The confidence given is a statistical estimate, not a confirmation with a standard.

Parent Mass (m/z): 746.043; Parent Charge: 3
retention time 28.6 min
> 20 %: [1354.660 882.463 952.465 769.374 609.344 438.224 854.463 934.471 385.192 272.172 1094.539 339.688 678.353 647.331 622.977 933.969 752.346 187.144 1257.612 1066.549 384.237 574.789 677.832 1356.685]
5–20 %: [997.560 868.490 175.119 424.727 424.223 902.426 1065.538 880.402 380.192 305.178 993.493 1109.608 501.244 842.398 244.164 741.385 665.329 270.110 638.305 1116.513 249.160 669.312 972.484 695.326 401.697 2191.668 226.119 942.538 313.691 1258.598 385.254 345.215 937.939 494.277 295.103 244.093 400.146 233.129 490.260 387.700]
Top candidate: RLNPQC[Carbamidomethyl]IPYTLQNHYYR (prob. 0.99)
Calculated monoisotopic mass: 2235.1007 Da
Share of listed intensity explained: 45%
Bonds covered: 12 of 16
Protein match: Poly(A)-specific ribonuclease PARN (PARN, O95453)
Species: Homo sapiens
Observed mass: 2235.107 Da
Stretches of unproven order: R1-N3, P4-Q5
Identified fragments: 175.119 (y1), 226.119 (int(PQ)), 305.178 (b5^2), 384.237 (b3), 385.192 (b6^2), 490.260 (b8^2), 501.244 (y3), 609.344 (b5), 638.305 (y4), 669.312 (y10-NH3^2), 677.832 (y10^2), 741.385 (a6), 752.346 (y5), 769.374 (b6), 854.463 (a7), 880.402 (y6), 882.463 (b7), 993.493 (y7), 1094.539 (y8), 1257.612 (y9), 1354.660 (y10)

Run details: This sample is of Homo sapiens origin. The sample: run type: fraction series; strain: MHCC97H; material: cells; health: hepatocellular carcinoma; method: Q Exactive, data-dependent LC-MS/MS; fraction: fraction 15. Which fragmentation method? HCD.